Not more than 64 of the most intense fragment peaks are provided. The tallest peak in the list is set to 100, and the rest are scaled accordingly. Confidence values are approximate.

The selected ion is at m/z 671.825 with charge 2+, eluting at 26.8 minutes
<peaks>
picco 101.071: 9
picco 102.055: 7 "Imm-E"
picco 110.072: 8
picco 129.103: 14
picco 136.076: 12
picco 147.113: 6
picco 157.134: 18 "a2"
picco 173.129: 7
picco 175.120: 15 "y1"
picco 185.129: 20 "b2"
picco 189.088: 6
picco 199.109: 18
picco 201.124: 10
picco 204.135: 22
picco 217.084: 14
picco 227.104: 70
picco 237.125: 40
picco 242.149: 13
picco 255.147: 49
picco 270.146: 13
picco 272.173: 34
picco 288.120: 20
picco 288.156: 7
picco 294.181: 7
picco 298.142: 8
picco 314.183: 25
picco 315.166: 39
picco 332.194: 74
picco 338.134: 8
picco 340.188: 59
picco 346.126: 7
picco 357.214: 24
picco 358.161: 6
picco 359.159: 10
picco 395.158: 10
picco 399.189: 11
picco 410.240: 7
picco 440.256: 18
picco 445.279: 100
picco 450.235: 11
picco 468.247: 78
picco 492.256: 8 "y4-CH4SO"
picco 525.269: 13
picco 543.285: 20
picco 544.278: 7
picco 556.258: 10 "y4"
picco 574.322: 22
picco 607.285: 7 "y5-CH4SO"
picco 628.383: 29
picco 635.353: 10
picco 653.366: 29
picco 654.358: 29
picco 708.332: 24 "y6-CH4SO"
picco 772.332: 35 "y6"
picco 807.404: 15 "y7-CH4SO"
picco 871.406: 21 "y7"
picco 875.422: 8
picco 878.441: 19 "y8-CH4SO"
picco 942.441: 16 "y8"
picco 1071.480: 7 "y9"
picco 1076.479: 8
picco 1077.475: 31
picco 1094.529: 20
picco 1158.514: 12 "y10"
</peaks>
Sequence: IASEAVTDSM[+15.9949]FR
Confidence in the match: fairly confident, 90%
Formula: C56H91N15O21S
Theoretical neutral mass: 1341.6235 Da
Intensity explained: 17%
Cleavages seen: 7 of 11
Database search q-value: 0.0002
Protein: Tafazzin (TAZ1, Q06510)
Location: 234-245
Organism: Saccharomyces cerevisiae
Order not shown by the fragments: I1-A2, T7-D8, S9-F11

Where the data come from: Sample organism: Saccharomyces cerevisiae. Recorded for this sample: material: mitochondria; genotype: fmp40 deletion; method: Orbitrap Exploris 480, DDA positive mode. Cleavage enzyme: trypsin. Fragmentation: HCD.